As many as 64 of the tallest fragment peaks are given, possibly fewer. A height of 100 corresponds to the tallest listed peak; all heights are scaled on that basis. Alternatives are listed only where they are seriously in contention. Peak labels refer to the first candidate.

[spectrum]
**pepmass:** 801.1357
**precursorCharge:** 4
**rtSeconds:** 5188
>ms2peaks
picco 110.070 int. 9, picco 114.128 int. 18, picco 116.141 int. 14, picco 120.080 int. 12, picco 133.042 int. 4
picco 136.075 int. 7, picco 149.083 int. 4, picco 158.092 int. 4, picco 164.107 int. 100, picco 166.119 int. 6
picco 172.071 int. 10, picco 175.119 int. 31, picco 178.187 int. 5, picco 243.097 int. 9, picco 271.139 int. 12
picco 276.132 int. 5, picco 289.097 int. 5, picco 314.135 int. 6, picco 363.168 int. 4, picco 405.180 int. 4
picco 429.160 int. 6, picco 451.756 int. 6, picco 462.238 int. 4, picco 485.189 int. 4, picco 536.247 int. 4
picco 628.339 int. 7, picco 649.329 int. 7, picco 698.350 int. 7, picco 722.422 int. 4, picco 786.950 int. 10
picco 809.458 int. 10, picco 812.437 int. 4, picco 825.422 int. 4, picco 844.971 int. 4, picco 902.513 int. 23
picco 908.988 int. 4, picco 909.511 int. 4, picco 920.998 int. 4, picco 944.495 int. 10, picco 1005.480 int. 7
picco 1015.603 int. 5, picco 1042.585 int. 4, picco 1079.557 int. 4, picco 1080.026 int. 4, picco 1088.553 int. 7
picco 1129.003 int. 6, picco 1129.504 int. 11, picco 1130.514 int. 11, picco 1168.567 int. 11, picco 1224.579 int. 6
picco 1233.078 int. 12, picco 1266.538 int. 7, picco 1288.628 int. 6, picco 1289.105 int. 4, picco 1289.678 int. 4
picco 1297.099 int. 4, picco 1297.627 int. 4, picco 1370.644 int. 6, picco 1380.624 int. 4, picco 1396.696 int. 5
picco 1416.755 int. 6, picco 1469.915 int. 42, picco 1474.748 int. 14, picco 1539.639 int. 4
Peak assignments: 120.080 is F immonium, 133.042 is C(cam) immonium, 136.075 is Y immonium, 158.092 is y(1)-NH3+, 164.107 is a(1)+, 172.071 is int(NG), 175.119 is y(1)+, 271.139 is int(NGV), 276.132 is int(FQ), 289.097 is int(C(cam)Q), 363.168 is b(3)+, 451.756 is y(7)++, 462.238 is b(4)+, 536.247 is y(4)+, 649.329 is y(5)+, 786.950 is y(13)++, 902.513 is y(7)+, 908.988 is y(15)++, 944.495 is y(16)++, 1015.603 is y(8)+, 1079.557 is y(18)-H2O++, 1080.026 is y(18)-NH3++, 1088.553 is y(18)++, 1168.567 is y(19)++, 1224.579 is y(20)-NH3++, 1233.078 is y(20)++, 1297.099 is y(21)++, 1370.644 is y(22)++, 1416.755 is y(12)+
Assignment: (me2)-YNGVFQEC(cam)C(cam)QAEDK(me2)GAC(cam)LLPK(me2)IETMR [90%]
Molecular formula: C137H221N37O43S4 | Calculated mass: 3200.5127 Da | Precursor mass error: +0.3 ppm | Bonds covered: 15 of 25 | Protein: Albumin (ALB, P02769) | Location: 184-209 | Organism: Bos taurus

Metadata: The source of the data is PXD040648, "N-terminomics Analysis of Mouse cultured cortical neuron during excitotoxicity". Source species: Mus musculus. Cleaved with trypsin. Instrument: LTQ Orbitrap (fragmentation by HCD).